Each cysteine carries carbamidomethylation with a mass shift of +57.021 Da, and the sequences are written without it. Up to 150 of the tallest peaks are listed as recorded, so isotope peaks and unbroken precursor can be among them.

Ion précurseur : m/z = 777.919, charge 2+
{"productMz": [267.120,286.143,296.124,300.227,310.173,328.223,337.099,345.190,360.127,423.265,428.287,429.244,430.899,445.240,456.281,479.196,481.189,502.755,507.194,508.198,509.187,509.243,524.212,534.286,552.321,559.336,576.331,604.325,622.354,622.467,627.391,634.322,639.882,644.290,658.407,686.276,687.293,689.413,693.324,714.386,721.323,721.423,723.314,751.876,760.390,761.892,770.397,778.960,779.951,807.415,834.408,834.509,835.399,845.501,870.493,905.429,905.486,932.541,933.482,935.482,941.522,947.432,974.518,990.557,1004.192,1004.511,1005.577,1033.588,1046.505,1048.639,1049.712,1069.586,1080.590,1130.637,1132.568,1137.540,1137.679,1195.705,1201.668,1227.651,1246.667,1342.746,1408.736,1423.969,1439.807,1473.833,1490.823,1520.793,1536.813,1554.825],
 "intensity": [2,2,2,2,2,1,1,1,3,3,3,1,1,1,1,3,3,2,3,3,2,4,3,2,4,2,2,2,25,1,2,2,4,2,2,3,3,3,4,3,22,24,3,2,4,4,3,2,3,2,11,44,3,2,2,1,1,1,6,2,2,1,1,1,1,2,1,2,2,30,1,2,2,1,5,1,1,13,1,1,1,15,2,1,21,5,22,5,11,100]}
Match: DPM(+15.99)FK(+86.04)LVAQLYK 90%
Molecular formula: C73H115N15O20S
Backbone bonds with an ion: 11 of 11
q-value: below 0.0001
Species: Mus musculus
Order not shown by the fragments: none
Identified fragments:
310.173	y2
423.265	y3
622.354	y5
721.423	y6
834.509	y7
1048.639	y8
1195.705	y9
1342.746	y10
1439.807	y11
360.127	b3
507.194	b4
721.323	b5
834.408	b6
933.482	b7
1004.511	b8
502.755	b8^2+
1132.568	b9
1408.736	b11
534.286	y4-NH3
296.124	b3-CH4SO
1227.651	b10-H2O
479.196	a4
693.324	a5
905.486	a7
1554.825	parent
300.227	internal K(+86.04)L-CO
328.223	internal K(+86.04)L
509.243	internal M(+15.99)FK(+86.04)

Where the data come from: The sample derives from Mus musculus. Sample conditions: material: kidney. The proteins had been digested by trypsin. Acquisition was done on timsTOF Pro. Note that fragments of known charge are reported as if singly charged.